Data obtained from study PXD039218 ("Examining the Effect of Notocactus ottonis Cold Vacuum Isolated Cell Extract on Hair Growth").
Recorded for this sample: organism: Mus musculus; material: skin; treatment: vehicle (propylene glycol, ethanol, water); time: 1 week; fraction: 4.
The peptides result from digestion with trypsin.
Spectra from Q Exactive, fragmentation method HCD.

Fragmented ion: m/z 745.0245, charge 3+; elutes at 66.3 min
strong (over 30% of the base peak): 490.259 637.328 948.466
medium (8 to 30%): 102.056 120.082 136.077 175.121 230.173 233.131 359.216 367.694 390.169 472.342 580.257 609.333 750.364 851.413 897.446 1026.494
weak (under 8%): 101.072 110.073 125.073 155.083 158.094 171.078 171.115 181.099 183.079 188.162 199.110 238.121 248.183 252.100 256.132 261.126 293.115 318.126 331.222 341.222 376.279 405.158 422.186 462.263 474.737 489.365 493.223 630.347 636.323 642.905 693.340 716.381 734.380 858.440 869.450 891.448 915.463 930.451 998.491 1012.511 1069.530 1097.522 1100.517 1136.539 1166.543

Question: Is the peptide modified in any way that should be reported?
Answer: Yes, it bears a TMT 6/10/11-plex tag on the N-terminus and carbamidomethylation on C17.

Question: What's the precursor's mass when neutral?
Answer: Subtract 1.00728 from the m/z and multiply the result by 3: 2232.052 Da.

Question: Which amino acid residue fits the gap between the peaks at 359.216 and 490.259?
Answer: That is a gap of 131.043, so it matches methionine (M) (residue mass 131.040).

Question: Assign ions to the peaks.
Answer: 175.121 (y1); 422.186 (y3); 493.223 (y4); 580.257 (y5); 693.340 (y6); 750.364 (y7); 851.413 (y8); 948.466 (y9); 474.737 (y9^2); 1136.539 (y11); 359.216 (b1); 490.259 (b2); 637.328 (b3); 734.380 (b4); 897.446 (b5); 1026.494 (b6); 1097.522 (b7); 158.094 (y1-NH3); 318.126 (y2-NH3); 405.158 (y3-NH3); 930.451 (y9-H2O); 1166.543 (b8-H2O); 331.222 (a1); 462.263 (a2); 609.333 (a3); 869.450 (a5); 998.491 (a6); 1069.530 (a7); 171.115 (internal GI); 181.099 (internal TP-H2O); 199.110 (internal TP); 233.131 (internal PY-CO); 238.121 (internal PTG-H2O); 256.132 (internal PTG); 261.126 (internal PY); 293.115 (internal YE); 390.169 (internal PYE); 102.056 (immonium E); 120.082 (immonium F); 136.077 (immonium Y); 230.173 (whole tag)

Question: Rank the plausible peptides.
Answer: [+229.1629]-EMFPYEASTPTGISASC[+57.0215]R (confidence 99%)

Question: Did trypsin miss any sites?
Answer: None present.

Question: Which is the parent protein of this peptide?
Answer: Lamina-associated polypeptide 2, isoforms beta/delta/epsilon/gamma (Tmpo, Q61029, Mus musculus), residues 346 to 363.